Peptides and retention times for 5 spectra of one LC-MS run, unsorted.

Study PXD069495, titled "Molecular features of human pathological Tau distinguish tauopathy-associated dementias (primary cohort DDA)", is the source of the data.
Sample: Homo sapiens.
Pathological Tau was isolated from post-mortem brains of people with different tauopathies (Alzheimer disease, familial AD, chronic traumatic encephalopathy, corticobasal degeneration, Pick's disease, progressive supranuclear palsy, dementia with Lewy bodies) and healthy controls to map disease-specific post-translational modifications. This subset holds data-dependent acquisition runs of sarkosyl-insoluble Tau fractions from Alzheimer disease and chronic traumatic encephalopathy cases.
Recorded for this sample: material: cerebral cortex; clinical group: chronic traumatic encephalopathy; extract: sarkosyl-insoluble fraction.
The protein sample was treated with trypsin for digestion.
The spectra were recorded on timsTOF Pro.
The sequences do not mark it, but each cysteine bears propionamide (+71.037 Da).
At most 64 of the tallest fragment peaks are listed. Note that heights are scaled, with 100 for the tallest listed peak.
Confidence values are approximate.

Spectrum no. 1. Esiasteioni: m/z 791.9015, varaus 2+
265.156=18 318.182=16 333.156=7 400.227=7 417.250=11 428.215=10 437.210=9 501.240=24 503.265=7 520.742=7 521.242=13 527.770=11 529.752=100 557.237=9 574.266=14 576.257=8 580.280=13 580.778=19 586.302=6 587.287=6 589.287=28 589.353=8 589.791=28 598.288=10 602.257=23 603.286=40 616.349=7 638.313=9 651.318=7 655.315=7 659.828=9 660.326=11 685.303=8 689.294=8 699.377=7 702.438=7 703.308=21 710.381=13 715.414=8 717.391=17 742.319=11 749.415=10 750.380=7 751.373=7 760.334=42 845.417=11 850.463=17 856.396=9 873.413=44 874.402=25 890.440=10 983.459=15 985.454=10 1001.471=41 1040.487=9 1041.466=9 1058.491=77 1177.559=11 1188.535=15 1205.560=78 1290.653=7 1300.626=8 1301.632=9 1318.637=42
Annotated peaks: 265.156 (y2), 318.182 (internal-GFL), 333.156 (internal-QGF), 417.250 (internal-GFLV), 428.215 (b4), 574.266 (a5), 602.257 (b5), 685.303 (b6-18), 703.308 (b6), 710.381 (y6), 742.319 (b7-18), 760.334 (b7), 845.417 (a8), 856.396 (b8-17), 873.413 (b8), 983.459 (b9-18), 1001.471 (b9), 1040.487 (b10-18), 1041.466 (b10-17), 1058.491 (b10), 1177.559 (a11), 1188.535 (b11-17), 1205.560 (b11), 1290.653 (a12), 1300.626 (b12-18), 1301.632 (b12-17), 1318.637 (b12)
Likeliest peptide: LADQCTGLQGFLVF, 0.99
RT (min): 99.6

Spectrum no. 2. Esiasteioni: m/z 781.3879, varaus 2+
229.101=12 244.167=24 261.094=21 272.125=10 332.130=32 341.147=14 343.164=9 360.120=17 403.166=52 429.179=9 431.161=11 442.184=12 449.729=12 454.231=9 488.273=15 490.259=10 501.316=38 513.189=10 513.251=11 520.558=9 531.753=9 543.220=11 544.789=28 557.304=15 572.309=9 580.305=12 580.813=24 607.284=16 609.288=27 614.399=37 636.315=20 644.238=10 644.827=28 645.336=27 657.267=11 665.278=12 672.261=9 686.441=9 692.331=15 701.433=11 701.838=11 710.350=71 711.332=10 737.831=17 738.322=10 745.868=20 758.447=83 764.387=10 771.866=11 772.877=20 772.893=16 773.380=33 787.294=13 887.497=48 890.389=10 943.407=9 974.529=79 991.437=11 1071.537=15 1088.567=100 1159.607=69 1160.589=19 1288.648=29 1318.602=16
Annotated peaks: 244.167 (y2), 332.130 (internal-AME), 403.166 (b4), 501.316 (y4), 544.789 (y10(2+)), 580.305 (y11(2+)), 614.399 (y5), 636.315 (y12-17(2+)), 644.827 (y12(2+)), 657.267 (b7-18), 701.433 (y6), 701.838 (y13-17(2+)), 710.350 (y13(2+)), 745.868 (y14(2+)), 758.447 (y7), 772.877 (parent-17(2+)), 773.380 (parent-17(2+)+i), 787.294 (b8-17), 887.497 (y8), 974.529 (y9), 1071.537 (y10-17), 1088.567 (y10), 1159.607 (y11), 1288.648 (y12), 1318.602 (b13)
Likeliest peptide: AAMEANSEGSLTRPK, 0.99
RT (min): 34.3

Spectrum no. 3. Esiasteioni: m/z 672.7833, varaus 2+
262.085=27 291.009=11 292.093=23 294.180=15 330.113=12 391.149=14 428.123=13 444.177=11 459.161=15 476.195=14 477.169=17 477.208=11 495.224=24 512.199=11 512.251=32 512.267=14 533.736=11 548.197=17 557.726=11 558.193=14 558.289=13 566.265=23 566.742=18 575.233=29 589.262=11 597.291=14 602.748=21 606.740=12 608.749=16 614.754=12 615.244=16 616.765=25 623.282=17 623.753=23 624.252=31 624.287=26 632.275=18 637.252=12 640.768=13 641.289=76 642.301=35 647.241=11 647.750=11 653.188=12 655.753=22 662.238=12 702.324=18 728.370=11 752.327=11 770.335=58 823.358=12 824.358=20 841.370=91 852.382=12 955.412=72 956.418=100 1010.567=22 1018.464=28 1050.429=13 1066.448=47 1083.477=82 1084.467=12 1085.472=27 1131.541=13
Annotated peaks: 262.085 (b2), 294.180 (y2), 495.224 (y3-17), 512.251 (y3), 548.197 (internal-AEEW[Dioxidation]), 558.193 (b5-17), 623.282 (y4-18), 641.289 (y4), 752.327 (y5-18), 770.335 (y5), 823.358 (y6-18), 841.370 (y6), 955.412 (y7), 1066.448 (y8-17), 1083.477 (y8)
Likeliest peptide: NM[Oxidation]QNAEEW[Dioxidation]FK, 0.90
RT (min): 38.5

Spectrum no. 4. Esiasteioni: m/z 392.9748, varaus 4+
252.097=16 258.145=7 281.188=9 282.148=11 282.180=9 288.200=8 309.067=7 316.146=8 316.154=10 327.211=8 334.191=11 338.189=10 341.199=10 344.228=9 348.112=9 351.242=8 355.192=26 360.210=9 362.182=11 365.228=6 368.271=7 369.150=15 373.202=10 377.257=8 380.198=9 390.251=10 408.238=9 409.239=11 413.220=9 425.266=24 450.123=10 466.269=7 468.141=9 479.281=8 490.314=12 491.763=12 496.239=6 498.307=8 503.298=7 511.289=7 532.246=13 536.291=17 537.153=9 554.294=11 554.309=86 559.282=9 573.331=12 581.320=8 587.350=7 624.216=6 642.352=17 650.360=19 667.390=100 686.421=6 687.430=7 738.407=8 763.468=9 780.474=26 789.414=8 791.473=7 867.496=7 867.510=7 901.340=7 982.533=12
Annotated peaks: 288.200 (y2), 408.238 (y3-17), 425.266 (y3), 491.763 (y8(2+)), 536.291 (y4-18), 554.309 (y4), 587.350 (b5), 650.360 (y5-17), 667.390 (y5), 780.474 (y6), 789.414 (b7), 867.510 (y7), 982.533 (y8)
Likeliest peptide: FKPTIDSIIEHLR, 0.99
RT (min): 69.1

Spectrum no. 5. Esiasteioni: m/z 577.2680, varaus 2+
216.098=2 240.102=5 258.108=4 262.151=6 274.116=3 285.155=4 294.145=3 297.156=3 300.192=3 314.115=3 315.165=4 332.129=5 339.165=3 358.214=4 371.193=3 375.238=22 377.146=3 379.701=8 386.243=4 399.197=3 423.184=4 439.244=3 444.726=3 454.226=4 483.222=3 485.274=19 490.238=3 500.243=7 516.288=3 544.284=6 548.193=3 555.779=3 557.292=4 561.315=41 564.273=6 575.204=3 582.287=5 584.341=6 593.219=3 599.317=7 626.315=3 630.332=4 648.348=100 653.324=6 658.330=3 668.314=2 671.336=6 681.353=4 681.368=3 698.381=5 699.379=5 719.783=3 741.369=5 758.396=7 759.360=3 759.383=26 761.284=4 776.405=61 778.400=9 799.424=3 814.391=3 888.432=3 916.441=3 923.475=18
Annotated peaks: 216.098 (internal-QS), 262.151 (y2), 375.238 (y3), 379.701 (y6-18(2+)), 544.284 (y4-17), 561.315 (y4), 593.219 (b5), 630.332 (y5-18), 648.348 (y5), 758.396 (y6-18), 759.383 (y6-17), 761.284 (b6-18), 776.405 (y6), 923.475 (y7)
Likeliest peptide: DDFQSWLSR, 0.99
RT (min): 65.6